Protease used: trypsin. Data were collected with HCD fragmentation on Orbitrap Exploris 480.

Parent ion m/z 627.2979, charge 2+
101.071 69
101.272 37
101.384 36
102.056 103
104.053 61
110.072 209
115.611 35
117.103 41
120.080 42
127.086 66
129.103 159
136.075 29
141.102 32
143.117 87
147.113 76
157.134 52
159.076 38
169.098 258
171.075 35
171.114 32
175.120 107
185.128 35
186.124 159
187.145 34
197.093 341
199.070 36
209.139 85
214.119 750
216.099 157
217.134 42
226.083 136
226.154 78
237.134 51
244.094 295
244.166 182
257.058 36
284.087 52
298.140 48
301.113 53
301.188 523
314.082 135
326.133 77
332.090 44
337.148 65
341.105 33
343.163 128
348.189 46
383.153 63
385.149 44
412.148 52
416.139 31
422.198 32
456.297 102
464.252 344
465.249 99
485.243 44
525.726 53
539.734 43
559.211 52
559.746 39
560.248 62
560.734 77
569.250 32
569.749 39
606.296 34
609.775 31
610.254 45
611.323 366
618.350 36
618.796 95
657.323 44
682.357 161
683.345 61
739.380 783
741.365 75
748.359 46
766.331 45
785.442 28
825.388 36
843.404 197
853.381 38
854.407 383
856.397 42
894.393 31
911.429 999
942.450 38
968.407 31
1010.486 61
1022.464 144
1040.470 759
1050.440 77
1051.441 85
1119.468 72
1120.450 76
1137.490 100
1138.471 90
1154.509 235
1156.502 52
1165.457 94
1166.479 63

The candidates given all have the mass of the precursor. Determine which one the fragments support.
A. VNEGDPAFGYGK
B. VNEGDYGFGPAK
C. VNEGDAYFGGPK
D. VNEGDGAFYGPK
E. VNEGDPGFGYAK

D
b and y ion matches: 9 for A, 8 for B, 10 for C, 13 for D and 8 for E.

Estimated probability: 99%
Assignments:
mz,ion
147.113,y1
244.166,y2
301.188,y3
464.252,y4
611.323,y5
682.357,y6
739.380,y7
854.407,y8
911.429,y9
1040.470,y10
1154.509,y11
214.119,b2
343.163,b3
129.103,y1-H2O
226.154,y2-H2O
1022.464,y10-H2O
1137.490,y11-NH3
569.250,y11-NH3++
197.093,b2-NH3
326.133,b3-NH3
383.153,b4-NH3
186.124,a2
216.099,internal NE-CO
226.083,internal NE-H2O
244.094,internal NE
301.113,internal NEG
102.056,imm(E)
120.080,imm(F)
136.075,imm(Y)
569.749,y11-NH3++ M+1